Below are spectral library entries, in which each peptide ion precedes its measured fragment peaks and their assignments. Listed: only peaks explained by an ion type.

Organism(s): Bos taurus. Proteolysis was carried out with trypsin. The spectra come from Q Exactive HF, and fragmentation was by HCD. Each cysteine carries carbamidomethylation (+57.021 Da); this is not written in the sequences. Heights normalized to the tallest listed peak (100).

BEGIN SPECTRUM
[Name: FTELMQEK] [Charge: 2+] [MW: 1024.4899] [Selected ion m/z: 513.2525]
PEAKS
147.113 (18) (y1+)
215.139 (12) (int EL-CO)
221.128 (100) (a2+)
243.135 (12) (int EL)
249.123 (36) (b2+)
276.157 (14) (y2+)
360.155 (11) (b3-H2O+)
386.202 (17) (y3-H2O+)
387.189 (21) (y3-NH3+)
404.215 (19) (y3+)
535.255 (53) (y4+)
648.339 (50) (y5+)
759.367 (21) (y6-H2O+)
777.381 (86) (y6+)
878.430 (47) (y7+)
END SPECTRUM
P(correct): 0.99

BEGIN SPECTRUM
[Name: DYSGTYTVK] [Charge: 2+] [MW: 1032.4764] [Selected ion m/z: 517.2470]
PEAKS
147.113 (11) (y1+)
246.182 (5) (y2+)
251.103 (100) (a2+)
261.089 (3) (b2-H2O+)
279.097 (9) (b2+)
347.228 (9) (y3+)
611.345 (3) (y5+)
668.364 (12) (y6+)
737.383 (4) (y7-H2O+)
755.394 (36) (y7+)
END SPECTRUM
P(correct): 0.99

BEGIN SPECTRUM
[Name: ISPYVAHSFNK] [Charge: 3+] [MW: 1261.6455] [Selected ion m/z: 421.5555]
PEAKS
147.113 (40) (y1+)
173.128 (100) (a2+)
201.123 (47) (b2+)
348.154 (17) (int SPY)
495.254 (24) (y4+)
531.776 (20) (y9++)
632.316 (25) (y5+)
703.352 (45) (y6+)
802.417 (41) (y7+)
965.480 (20) (y8+)
END SPECTRUM
P(correct): 0.99

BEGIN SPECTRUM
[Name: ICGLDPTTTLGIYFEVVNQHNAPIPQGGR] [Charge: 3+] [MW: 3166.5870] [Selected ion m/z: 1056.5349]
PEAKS
218.059 (10) (int CG)
246.127 (18) (a2+)
274.122 (77) (b2+)
289.162 (12) (y3+)
331.143 (100) (b3+)
416.234 (32) (a4+)
444.228 (18) (b4+)
446.170 (76) (int CGLD)
514.274 (75) (y5+)
531.258 (11) (a5+)
559.255 (74) (b5+)
724.410 (38) (y7+)
795.446 (22) (y8+)
909.487 (20) (y9+)
963.474 (10) (y17++)
1046.546 (20) (y10+)
1048.540 (22) (y19++)
1105.078 (12) (y20++)
1155.593 (12) (y21++)
1288.652 (19) (y12+)
1296.653 (10) (y24-NH3++)
1305.165 (69) (y24++)
1362.683 (20) (y25++)
1387.694 (12) (y13+)
1447.732 (18) (y27++)
1486.762 (9) (y14+)
1762.852 (8) (b16-H2O+)
1925.965 (15) (y17+)
2096.062 (14) (y19+)
END SPECTRUM
P(correct): 0.99